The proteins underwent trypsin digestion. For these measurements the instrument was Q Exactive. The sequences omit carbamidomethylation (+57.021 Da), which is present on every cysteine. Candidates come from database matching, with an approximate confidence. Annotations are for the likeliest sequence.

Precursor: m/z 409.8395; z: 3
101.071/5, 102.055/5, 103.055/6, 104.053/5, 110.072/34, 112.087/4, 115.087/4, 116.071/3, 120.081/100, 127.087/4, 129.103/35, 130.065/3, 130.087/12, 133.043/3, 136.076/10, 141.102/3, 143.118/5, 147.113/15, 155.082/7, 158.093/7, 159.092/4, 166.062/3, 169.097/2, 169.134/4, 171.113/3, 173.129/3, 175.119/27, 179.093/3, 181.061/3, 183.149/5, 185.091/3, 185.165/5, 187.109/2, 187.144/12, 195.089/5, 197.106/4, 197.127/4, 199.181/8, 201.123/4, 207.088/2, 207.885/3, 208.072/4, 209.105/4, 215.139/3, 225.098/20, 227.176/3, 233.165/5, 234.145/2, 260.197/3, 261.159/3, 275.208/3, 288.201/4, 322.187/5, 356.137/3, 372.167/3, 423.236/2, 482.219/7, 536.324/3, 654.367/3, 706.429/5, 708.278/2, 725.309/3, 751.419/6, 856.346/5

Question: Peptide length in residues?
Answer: It has 9 residues.

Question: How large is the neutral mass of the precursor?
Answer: 1226.497 Da, found by subtracting 1.00728 from the m/z and multiplying the difference by 3.

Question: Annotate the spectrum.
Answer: 175.12 is y1 +R; 322.19 is y2 +F; 482.22 is y3 +C; 725.31 is y5 +QD; 856.35 is y6 +M; 372.17 is b3 +FSH; 158.09 is y1-NH3; 708.28 is y5-NH3; 207.09 is internal SH-H2O; 225.10 is internal SH; 356.14 is internal SHM; 101.07 is immonium Q; 104.05 is immonium M; 110.07 is immonium H; 112.09 is immonium R-NH3; 120.08 is immonium F; 133.04 is immonium C(cam)

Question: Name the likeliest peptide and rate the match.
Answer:
* FSHMQDCFR (confidence 99%)